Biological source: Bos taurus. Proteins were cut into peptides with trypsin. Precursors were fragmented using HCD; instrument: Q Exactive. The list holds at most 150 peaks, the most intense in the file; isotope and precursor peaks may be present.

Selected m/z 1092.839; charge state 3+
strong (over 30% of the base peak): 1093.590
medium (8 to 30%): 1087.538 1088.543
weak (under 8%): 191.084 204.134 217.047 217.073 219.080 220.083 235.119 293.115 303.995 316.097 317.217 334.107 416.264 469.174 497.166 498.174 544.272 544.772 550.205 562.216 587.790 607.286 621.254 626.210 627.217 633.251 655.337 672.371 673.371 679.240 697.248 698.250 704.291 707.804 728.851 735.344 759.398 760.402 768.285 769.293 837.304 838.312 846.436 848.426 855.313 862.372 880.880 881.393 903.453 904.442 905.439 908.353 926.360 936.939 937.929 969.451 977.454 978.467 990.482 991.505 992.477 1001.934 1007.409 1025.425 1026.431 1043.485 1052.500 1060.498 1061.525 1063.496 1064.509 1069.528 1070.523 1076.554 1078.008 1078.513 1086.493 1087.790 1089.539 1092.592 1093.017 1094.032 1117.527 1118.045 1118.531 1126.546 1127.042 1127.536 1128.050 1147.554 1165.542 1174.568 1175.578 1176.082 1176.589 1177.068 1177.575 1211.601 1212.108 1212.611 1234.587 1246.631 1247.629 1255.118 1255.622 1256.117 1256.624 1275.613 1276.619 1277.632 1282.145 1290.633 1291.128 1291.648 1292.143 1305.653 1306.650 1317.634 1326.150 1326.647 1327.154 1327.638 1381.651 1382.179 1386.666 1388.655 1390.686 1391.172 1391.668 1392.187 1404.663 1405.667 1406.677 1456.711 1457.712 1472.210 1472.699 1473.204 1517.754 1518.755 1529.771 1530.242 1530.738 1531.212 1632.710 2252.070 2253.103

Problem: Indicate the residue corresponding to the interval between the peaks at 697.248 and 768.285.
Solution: Gap: 71.037 | Match: alanine (A) | Residue mass: 71.037

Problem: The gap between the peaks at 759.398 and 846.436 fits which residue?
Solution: With a residue mass of 87.032, serine (S) matches the gap of 87.038.

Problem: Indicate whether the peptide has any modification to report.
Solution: Yes, it has oxidation on M1.

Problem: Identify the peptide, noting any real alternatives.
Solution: M(ox)ADYEAASAVPHATAEQLETSPSGSSPSGNLGK
Confidence in the match: 99%

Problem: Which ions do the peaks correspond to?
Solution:
* 204.134 = y(2)
* 317.217 = y(3)
* 672.371 = y(7)
* 759.398 = y(8)
* 846.436 = y(9)
* 903.453 = y(10)
* 990.482 = y(11)
* 1087.538 = y(12)
* 544.272 = y(12)++
* 1174.568 = y(13)
* 587.790 = y(13)++
* 1275.613 = y(14)
* 1404.663 = y(15)
* 1517.754 = y(16)
* 1078.008 = y(22)++
* 2252.070 = y(23)
* 1126.546 = y(23)++
* 1211.601 = y(25)++
* 1255.118 = y(26)++
* 1290.633 = y(27)++
* 1326.150 = y(28)++
* 1390.686 = y(29)++
* 1472.210 = y(30)++
* 219.080 = b(2)
* 334.107 = b(3)
* 497.166 = b(4)
* 626.210 = b(5)
* 697.248 = b(6)
* 768.285 = b(7)
* 855.313 = b(8)
* 926.360 = b(9)
* 1025.425 = b(10)
* 936.939 = b(18)++
* 655.337 = y(7)-NH3
* 1069.528 = y(12)-H2O
* 1386.666 = y(15)-H2O
* 1117.527 = y(23)-H2O++
* 1118.045 = y(23)-NH3++
* 1317.634 = y(28)-NH3++
* 1381.651 = y(29)-H2O++
* 1382.179 = y(29)-NH3++
* 316.097 = b(3)-H2O
* 562.216 = b(5)-CH4SO
* 633.251 = b(6)-CH4SO
* 679.240 = b(6)-H2O
* 704.291 = b(7)-CH4SO
* 837.304 = b(8)-H2O
* 908.353 = b(9)-H2O
* 1007.409 = b(10)-H2O
* 1086.493 = b(21)-H2O++
* 191.084 = a(2)
* 469.174 = a(4)
* 235.119 = int(PH)
* 293.115 = int(YE)
* 607.286 = int(PHATAE)
* 220.083 = b(2) 13C
* 498.174 = b(4) 13C
* 544.772 = y(12)++ 13C
* 627.217 = b(5) 13C
* 673.371 = y(7) 13C
* 698.250 = b(6) 13C
* 760.402 = y(8) 13C
* 769.293 = b(7) 13C
* 838.312 = b(8)-H2O 13C
* 1026.431 = b(10) 13C
* 1070.523 = y(12)-H2O 13C
* 1078.513 = y(22)++ 13C
* 1088.543 = y(12) 13C
* 1089.539 = y(12) 13C2
* 1127.042 = y(23)++ 13C
* 1127.536 = y(23)++ 13C2
* 1175.578 = y(13) 13C
* 1176.589 = y(13) 13C2
* 1212.108 = y(25)++ 13C
* 1212.611 = y(25)++ 13C2
* 1255.622 = y(26)++ 13C
* 1256.117 = y(26)++ 13C2
* 1256.624 = y(26)++ 13C3
* 1276.619 = y(14) 13C
* 1277.632 = y(14) 13C2
* 1291.128 = y(27)++ 13C
* 1326.647 = y(28)++ 13C
* 1327.154 = y(28)++ 13C2
* 1405.667 = y(15) 13C
* 1406.677 = y(15) 13C2
* 1518.755 = y(16) 13C

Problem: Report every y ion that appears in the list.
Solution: y2, y3, y7, y8, y9, y10, y11, y12, y13, y14, y15, y16, y22, y23, y25, y26, y27, y28, y29 and y30.

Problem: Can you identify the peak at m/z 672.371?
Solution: The annotation at m/z 672.371 is y(7), which stands for the last 7 residues (PSGNLGK), charge 1+.

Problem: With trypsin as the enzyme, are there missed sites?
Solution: No missed cleavages.

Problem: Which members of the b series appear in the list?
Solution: b2, b3, b4, b5, b6, b7, b8, b9, b10 and b18.